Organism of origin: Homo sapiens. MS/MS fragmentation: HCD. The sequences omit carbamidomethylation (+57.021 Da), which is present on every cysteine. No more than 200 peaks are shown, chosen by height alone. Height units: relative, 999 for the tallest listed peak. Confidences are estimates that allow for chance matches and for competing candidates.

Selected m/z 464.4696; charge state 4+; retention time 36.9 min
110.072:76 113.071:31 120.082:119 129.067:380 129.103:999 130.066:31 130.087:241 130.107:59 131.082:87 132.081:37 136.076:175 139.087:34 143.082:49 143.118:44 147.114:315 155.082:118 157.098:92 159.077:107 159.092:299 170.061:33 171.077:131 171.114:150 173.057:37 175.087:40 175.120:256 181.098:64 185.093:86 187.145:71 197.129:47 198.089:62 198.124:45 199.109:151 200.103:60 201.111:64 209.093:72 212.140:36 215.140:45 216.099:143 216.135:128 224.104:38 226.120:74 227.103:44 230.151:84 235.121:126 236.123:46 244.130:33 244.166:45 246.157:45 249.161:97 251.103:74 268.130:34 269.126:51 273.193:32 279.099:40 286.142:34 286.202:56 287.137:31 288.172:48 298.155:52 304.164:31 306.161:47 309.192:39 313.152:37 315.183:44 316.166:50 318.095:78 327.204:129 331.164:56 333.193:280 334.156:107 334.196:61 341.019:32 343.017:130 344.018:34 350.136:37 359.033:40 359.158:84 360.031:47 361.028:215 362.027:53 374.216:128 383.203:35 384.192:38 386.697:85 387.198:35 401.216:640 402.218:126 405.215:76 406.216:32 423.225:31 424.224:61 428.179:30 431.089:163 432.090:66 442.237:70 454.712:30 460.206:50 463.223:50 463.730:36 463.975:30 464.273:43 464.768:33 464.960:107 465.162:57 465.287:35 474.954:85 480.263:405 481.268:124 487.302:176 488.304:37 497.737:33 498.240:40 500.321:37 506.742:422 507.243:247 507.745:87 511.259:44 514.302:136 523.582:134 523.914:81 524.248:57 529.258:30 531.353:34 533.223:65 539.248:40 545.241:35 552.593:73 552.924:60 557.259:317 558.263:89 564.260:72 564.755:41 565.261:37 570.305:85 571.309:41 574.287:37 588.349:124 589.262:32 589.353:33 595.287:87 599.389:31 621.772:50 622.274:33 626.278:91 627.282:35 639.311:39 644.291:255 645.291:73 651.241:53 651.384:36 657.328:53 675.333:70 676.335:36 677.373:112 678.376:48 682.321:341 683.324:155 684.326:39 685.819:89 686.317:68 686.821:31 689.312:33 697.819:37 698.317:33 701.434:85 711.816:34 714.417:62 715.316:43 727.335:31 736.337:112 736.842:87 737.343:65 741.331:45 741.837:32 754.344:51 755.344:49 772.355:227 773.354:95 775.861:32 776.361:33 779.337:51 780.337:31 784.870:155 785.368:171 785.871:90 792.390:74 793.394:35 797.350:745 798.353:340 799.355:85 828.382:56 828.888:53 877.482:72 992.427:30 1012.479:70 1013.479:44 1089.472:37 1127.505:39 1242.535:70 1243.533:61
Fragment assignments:
147.114 → y1 +K
333.193 → y2 +W
480.263 → y3 +F
595.287 → y4 +D
682.321 → y5 +S
797.350 → y6 +D
1012.479 → y8 +SK
506.742 → y8²⁺
1127.505 → y9 +D
564.260 → y9²⁺
1242.535 → y10 +D
621.772 → y10²⁺
685.819 → y11²⁺ +K
736.337 → y12²⁺ +T
784.870 → y13²⁺ +P
523.582 → y13³⁺
828.382 → y14²⁺ +S
552.593 → y14³⁺
129.067 → b2 +AG
200.103 → b3 +A
287.137 → b4 +S
384.192 → b5 +P
129.103 → y1-H2O
130.087 → y1-NH3
315.183 → y2-H2O
316.166 → y2-NH3
779.337 → y6-H2O
454.712 → y7-NH3²⁺
497.737 → y8-H2O²⁺
727.335 → y12-H2O²⁺
775.861 → y13-H2O²⁺
776.361 → y13-NH3²⁺
269.126 → b4-H2O
198.089 → int GAS-H2O
216.099 → int GAS
268.130 → int SPT-H2O
286.142 → int SPT
309.192 → int PTK-H2O
313.152 → int GASP
318.095 → int DDS
327.204 → int PTK
331.164 → int DSK
350.136 → int SDF
359.158 → int KDD
460.206 → int TKDD
465.162 → int DSDF
557.259 → int PTKDD
644.291 → int PTKDDS
120.082 → imm. F
159.092 → imm. W
130.107 → y1-H2O M+1
334.196 → y2 M+1
481.268 → y3 M+1
498.240 → y8-H2O²⁺ M+1
507.243 → y8²⁺ M+1
507.745 → y8²⁺ M+2
523.914 → y13³⁺ M+1
524.248 → y13³⁺ M+2
552.924 → y14³⁺ M+1
558.263 → int PTKDD M+1
622.274 → y10²⁺ M+1
645.291 → int PTKDDS M+1
683.324 → y5 M+1
684.326 → y5 M+2
686.317 → y11²⁺ M+1
686.821 → y11²⁺ M+2
736.842 → y12²⁺ M+1
737.343 → y12²⁺ M+2
780.337 → y6-H2O M+1
785.368 → y13²⁺ M+1
785.871 → y13²⁺ M+2
798.353 → y6 M+1
799.355 → y6 M+2
828.888 → y14²⁺ M+1
1013.479 → y8 M+1
1243.533 → y10 M+1
Top hit: AGASPTKDDSKDSDFWK
Chance of being right: 0.99
PTMs: none; Molecular formula: C80H119N21O30; Theoretical neutral mass: 1853.8432 Da; Precursor mass error: +3.3 ppm; Cleavages seen: 14 of 16; Source protein: Protein OS-9 (OS9, Q13438); Taxon: Homo sapiens; Precursor neutral mass: 1853.849 Da; Residues the ladder does not order: A1-G2, S10-K11